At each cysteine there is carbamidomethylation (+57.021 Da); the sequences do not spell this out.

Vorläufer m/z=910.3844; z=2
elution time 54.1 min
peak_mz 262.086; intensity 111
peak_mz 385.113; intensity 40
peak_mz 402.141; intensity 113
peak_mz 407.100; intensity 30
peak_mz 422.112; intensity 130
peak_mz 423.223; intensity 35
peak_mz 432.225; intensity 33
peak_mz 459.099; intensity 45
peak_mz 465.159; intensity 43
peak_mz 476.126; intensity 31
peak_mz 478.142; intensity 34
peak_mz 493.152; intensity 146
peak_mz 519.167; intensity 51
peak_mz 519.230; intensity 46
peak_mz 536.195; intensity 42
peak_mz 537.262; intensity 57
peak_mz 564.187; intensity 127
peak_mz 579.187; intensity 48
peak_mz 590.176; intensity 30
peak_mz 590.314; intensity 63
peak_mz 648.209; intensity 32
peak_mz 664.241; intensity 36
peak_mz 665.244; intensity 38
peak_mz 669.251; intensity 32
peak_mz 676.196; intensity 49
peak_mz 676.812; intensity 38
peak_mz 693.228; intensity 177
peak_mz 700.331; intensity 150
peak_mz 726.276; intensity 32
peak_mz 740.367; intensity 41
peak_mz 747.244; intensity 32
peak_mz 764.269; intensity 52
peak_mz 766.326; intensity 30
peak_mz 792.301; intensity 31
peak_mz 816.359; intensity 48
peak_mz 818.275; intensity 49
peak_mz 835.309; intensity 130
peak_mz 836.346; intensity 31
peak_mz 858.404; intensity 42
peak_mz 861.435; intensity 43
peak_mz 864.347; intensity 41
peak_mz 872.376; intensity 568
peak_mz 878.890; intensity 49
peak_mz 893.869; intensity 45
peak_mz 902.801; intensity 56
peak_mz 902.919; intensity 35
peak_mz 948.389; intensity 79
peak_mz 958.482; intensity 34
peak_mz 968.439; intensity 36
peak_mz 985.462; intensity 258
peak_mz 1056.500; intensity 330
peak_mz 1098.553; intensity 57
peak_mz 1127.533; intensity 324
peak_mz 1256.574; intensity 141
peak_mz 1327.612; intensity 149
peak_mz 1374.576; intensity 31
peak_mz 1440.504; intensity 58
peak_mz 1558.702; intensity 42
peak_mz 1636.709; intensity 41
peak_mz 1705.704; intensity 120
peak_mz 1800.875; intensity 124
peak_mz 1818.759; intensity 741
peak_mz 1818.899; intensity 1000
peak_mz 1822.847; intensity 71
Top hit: NM(ox)CAAEAALGDYNFEK
Assignment confidence: 99%
Could also be: nothing close
Chemical formula: C76H114N20O28S2
Mass error: -0.6 ppm
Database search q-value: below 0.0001
Residues whose order the peaks leave open: G10-D11, F14-K16
Assignments:
ion	m/z
y3	423.223
y4	537.262
y5	700.331
y7	872.376
y8	985.462
y9	1056.500
y10	1127.533
y11	1256.574
y12	1327.612
y14	1558.702
y15	1705.704
b2	262.086
b3	422.112
b4	493.152
b5	564.187
b6	693.228
b7	764.269
b8	835.309
b9	948.389
y8-NH3	968.439
b4-NH3	476.126
b6-NH3	676.196
b7-NH3	747.244
b8-NH3	818.275
a4	465.159
a5	536.195

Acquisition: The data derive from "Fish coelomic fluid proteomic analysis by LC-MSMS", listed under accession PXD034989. The protein sample was treated with trypsin for digestion. Which instrument? timsTOF Pro.